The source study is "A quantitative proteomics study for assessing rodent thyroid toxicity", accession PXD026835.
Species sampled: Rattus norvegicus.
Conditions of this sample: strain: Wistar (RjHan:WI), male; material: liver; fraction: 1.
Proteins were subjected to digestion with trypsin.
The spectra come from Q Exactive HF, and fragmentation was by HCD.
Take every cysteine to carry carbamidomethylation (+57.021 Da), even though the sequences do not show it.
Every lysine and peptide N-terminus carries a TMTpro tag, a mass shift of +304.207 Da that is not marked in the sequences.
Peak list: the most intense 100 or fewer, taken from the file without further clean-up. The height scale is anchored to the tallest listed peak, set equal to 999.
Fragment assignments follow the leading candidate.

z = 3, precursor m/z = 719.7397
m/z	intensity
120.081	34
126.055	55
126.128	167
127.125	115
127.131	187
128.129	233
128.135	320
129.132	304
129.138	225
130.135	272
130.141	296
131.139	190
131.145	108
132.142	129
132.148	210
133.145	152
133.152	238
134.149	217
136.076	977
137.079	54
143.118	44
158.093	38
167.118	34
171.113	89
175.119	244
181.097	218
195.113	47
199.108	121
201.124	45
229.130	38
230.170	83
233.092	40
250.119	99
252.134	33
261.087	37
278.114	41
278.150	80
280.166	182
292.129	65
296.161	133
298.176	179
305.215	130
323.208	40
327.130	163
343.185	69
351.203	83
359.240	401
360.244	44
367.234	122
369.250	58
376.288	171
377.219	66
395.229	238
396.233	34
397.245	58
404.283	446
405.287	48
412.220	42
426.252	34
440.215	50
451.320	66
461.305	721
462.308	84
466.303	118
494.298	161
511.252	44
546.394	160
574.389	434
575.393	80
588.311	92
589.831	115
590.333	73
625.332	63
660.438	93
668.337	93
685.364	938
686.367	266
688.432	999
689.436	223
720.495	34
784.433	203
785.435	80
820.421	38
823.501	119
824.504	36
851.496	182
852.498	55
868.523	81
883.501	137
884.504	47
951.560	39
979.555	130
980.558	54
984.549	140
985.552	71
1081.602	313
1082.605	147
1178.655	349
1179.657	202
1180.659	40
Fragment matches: 175.119 (y1 +R); 359.240 (y3 +LA); 588.311 (y6 +GGD); 685.364 (y7 +P); 343.185 (y7++); 784.433 (y8 +V); 883.501 (y9 +V); 984.549 (y10 +T); 1081.602 (y11 +P); 1178.655 (y12 +P); 589.831 (y12++); 404.283 (b1 +V); 461.305 (b2 +G); 574.389 (b3 +I); 688.432 (b4 +N); 851.496 (b5 +Y); 979.555 (b6 +Q); 158.093 (y1-NH3); 229.130 (y2-NH3); 668.337 (y7-NH3); 376.288 (a1); 546.394 (a3); 660.438 (a4); 823.501 (a5); 951.560 (a6); 143.118 (GI-CO internal); 167.118 (PP-CO internal); 171.113 (GI internal); 181.097 (PT-H2O internal); 195.113 (PP internal); 199.108 (PT internal); 201.124 (TV internal); 250.119 (NY-CO internal); 278.114 (NY internal); 278.150 (PPT-H2O internal); 280.166 (PTV-H2O internal); 292.129 (YQ internal); 296.161 (PPT internal); 298.176 (PTV internal); 327.130 (PGGD internal); 395.229 (PPTV internal); 397.245 (PTVV internal); 440.215 (PGGDL internal); 494.298 (PPTVV internal); 511.252 (PGGDLA internal); 136.076 (immonium Y); 305.215 (tag ion); 126.128 (reporter); 127.125 (reporter); 127.131 (reporter); 128.129 (reporter); 128.135 (reporter); 129.132 (reporter); 129.138 (reporter); 130.135 (reporter); 130.141 (reporter); 131.139 (reporter); 131.145 (reporter); 132.142 (reporter); 132.148 (reporter); 133.145 (reporter); 133.152 (reporter); 134.149 (reporter); 137.079 (immonium Y iso1); 360.244 (y3 iso1); 396.233 (PPTV internal iso1); 405.287 (b1 iso1); 462.308 (b2 iso1); 575.393 (b3 iso1); 590.333 (y12++ iso1); 686.367 (y7 iso1); 689.436 (b4 iso1); 785.435 (y8 iso1); 824.504 (a5 iso1); 852.498 (b5 iso1); 884.504 (y9 iso1); 980.558 (b6 iso1); 985.552 (y10 iso1); 1082.605 (y11 iso1); 1179.657 (y12 iso1); 1180.659 (y12 iso2)
Hits: {"VGINYQPPTVVPGGDLAR": "secure"}
Mods: only the fixed ones
Chemical formula: C91[13C]7H158N24[15N]2O28
Precursor error: +2.7 ppm
Matched intensity: 93%
Bond coverage: 14 of 17
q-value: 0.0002
From protein: Tubulin alpha-1C chain (Tuba1c, Q6AYZ1)
Location: 353-370
Precursor neutral mass: 2156.197 Da
Residues the ladder does not order: G13-D15, L16-A17